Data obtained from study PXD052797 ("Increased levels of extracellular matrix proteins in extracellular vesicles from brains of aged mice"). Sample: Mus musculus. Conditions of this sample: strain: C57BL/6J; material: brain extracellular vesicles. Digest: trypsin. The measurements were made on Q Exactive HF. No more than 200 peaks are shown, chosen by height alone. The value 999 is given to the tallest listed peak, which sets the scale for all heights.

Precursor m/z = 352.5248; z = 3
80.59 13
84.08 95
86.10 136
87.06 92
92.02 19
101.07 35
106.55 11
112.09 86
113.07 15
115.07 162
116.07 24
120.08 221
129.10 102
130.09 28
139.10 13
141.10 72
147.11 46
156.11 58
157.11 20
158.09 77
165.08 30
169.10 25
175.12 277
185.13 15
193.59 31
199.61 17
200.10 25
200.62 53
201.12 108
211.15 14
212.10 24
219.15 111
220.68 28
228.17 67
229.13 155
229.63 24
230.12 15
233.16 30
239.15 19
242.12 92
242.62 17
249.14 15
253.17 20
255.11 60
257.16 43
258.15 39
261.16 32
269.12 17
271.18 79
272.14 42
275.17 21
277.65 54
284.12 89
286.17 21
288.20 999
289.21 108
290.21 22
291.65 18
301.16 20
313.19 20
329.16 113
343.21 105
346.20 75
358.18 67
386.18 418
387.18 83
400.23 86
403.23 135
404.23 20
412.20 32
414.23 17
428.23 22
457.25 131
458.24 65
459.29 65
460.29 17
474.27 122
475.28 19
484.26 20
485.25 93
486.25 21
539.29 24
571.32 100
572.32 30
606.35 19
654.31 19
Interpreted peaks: y1 +R (175.12), y2 +L (288.20), y3 +D (403.23), y4 +A (474.27), y5 +P (571.32), y5++ (286.17), b4 (386.18), b4++ (193.59), b5 +V (485.25), b6++ +P (291.65), y1-H2O (157.11), y1-NH3 (158.09), y2-NH3 (271.18), y4-NH3 (457.25), y4-NH3++ (229.13), y5-NH3++ (277.65), a2 (87.06), a4 (358.18), internal PA-CO (141.10), internal PA (169.10), internal DR (272.14), internal PAD (284.12), internal GDR (329.16), immonium L/I (86.10), immonium R-NH3 (112.09), y2 isotope (289.21), y2 2nd isotope (290.21), b4 isotope (387.18), y3 isotope (404.23), y4 isotope (475.28), b5 isotope (486.25), y5 isotope (572.32)
Suggested sequence: GGDRVPADLR
Probability correct: 0.80
Other contenders: GGDRVPADIR, probability 0.15
The I/L forms fit the peaks equally well.
Neutral mass: 1054.553 Da